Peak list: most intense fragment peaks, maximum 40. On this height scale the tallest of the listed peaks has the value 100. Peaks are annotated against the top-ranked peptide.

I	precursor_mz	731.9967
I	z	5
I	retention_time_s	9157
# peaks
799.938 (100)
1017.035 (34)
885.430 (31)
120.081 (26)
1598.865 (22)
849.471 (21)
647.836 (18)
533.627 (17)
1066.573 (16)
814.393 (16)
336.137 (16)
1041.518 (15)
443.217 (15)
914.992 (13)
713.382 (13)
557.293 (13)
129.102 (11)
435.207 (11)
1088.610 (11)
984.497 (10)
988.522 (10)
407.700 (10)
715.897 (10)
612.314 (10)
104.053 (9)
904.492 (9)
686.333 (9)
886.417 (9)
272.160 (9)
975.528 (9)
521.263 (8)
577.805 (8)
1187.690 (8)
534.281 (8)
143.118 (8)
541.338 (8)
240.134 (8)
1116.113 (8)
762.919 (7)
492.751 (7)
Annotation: {"904.492": "y7", "975.528": "y8", "1088.610": "y9", "1187.690": "y10", "715.897": "y12^2", "1598.865": "y14", "799.938": "y14^2", "533.627": "y14^3", "849.471": "y15^2", "914.992": "y16^2", "988.522": "y17^2", "1017.035": "y18^2", "1066.573": "y19^2", "1116.113": "y20^2", "557.293": "b6", "686.333": "b7", "814.393": "b8", "885.430": "b9", "984.497": "b10", "1041.518": "b11", "129.102": "y1-H2O", "272.160": "a3", "336.137": "internal-GFM", "435.207": "internal-VGFM", "104.053": "immonium M", "120.081": "immonium F"}
Peptide candidates:
* TPTSAVEQAVGISAIVVGFMVPAGWVLAHLESYKK (0.80)
* PTTSAVEQAVGISAIVVGFMVPAGWVLAHLESYKK (0.20)
The peaks leave doubt about the order of one residue pair.
Neutral mass: 3654.947 Da

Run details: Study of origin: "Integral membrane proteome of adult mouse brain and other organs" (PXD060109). Source species: Mus musculus. Conditions of this sample: genotype: wild type; material: heart; extract: integral membrane fraction (carbonate-extracted); time: adult. The protease used was trypsin.